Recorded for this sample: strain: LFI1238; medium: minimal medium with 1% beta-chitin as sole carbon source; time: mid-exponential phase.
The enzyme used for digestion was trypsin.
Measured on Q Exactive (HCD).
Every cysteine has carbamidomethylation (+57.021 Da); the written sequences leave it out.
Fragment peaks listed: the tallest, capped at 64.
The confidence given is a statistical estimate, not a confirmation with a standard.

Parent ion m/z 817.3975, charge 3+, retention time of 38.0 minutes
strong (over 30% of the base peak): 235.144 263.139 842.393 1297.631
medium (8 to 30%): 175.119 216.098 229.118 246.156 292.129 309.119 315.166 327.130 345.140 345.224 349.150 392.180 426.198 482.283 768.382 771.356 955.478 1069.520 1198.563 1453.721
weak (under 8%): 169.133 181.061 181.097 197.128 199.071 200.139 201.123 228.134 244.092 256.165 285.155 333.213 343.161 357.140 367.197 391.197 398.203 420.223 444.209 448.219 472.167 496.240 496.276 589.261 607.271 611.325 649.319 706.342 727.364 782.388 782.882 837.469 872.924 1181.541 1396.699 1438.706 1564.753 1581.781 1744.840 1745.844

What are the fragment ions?
y_1 (175.119), internal-QV-CO (200.139), internal-VE-CO (201.123), internal-SQ (216.098), internal-QV (228.134), internal-VE (229.118), a_2 (235.144), internal-EN (244.092), y_2 (246.156), internal-GVV (256.165), b_2 (263.139), internal-QGV (285.155), internal-YQ (292.129), internal-SQV (315.166), internal-ESQ-H2O (327.130), internal-VEN (343.161), internal-ESQ (345.140), y_3 (345.224), internal-YQG (349.150), internal-QVY (391.197), b_3 (392.180), internal-VESQ (444.209), internal-VYQG (448.219), y_4 (482.283), b_5-H2O (589.261), b_5 (607.271), y_5 (611.325), y_11++ (649.319), b_6 (706.342), y_13++ (727.364), y_6 (771.356), y_14-H2O++ (782.388), y_14-NH3++ (782.882), y_7 (842.393), y_15++ (872.924), y_8 (955.478), y_9 (1069.520), y_10-NH3 (1181.541), y_10 (1198.563), y_11 (1297.631), y_12 (1396.699), y_13 (1453.721), y_14-NH3 (1564.753), y_14 (1581.781), y_15 (1744.840), y_15 M+1 (1745.844)

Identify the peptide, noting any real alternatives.
YVESQVYQGVVENLACEHVAR
Match confidence: 99%
Further peaks fit a co-eluting peptide: VPGSDDQVDLIYSVK (2+), giving b_2 (197.128), y_3 (333.213), y_4 (496.276), y_7 (837.469), y_13 (1438.706)